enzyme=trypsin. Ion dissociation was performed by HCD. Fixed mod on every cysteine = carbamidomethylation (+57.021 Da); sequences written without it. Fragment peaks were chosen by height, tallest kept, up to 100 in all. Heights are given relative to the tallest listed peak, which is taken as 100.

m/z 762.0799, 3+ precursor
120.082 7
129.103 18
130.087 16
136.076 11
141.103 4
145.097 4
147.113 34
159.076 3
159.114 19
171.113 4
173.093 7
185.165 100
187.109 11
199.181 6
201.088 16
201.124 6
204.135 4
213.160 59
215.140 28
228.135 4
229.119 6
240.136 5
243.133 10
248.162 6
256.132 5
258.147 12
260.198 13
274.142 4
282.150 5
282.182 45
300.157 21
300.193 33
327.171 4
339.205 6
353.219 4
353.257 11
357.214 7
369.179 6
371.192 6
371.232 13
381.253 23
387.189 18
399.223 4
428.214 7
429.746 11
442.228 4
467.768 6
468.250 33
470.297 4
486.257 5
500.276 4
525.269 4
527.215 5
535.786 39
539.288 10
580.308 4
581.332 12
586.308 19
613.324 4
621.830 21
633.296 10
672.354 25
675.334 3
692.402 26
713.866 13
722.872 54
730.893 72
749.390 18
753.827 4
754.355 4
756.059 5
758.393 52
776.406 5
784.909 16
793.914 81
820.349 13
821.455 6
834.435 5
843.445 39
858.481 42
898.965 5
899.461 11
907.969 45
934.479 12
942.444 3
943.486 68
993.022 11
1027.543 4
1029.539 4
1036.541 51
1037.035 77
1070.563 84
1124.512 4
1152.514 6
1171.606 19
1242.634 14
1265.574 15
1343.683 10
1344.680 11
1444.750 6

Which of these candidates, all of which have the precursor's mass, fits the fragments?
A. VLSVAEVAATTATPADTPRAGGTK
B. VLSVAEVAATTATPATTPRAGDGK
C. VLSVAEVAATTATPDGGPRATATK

The answer is C, VLSVAEVAATTATPDGGPRATATK.

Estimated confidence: near certain, 99%
Peak labels:
129.10 y1-H2O
130.09 y1-NH3
145.10 int. AT-CO
147.11 y1
159.11 int. SV-CO
171.11 int. VA
173.09 int. AT
185.17 a2
187.11 int. SV
201.09 int. AE
201.12 int. LS
213.16 b2
229.12 int. EV
240.14 int. SVA-H2O
248.16 y2
256.13 int. ATT-H2O
258.15 int. SVA
274.14 int. ATT
282.18 b3-H2O
300.16 int. VAE
300.19 b3
371.19 int. AEVA
371.23 int. LSVA
381.25 b4-H2O
387.19 int. SVAE
399.22 int. VAEV
429.75 y9++
470.30 b5
535.79 y11++
581.33 b6-H2O
586.31 y12++
621.83 y13++
672.35 y14++
713.87 y15-H2O++
722.87 y15++
749.39 y16-H2O++
758.39 y16++
784.91 y17-H2O++
793.91 y17++
834.44 y18-H2O++
843.45 y18++
858.48 y9
898.97 y19-H2O++
899.46 y19-NH3++
907.97 y19++
934.48 y20-H2O++
943.49 y20++
993.02 y21++
1027.54 y22-H2O++
1036.54 y22++
1037.04 y22++ iso1
1070.56 y11
1171.61 y12
1242.63 y13
1343.68 y14
1344.68 y14 iso1
1444.75 y15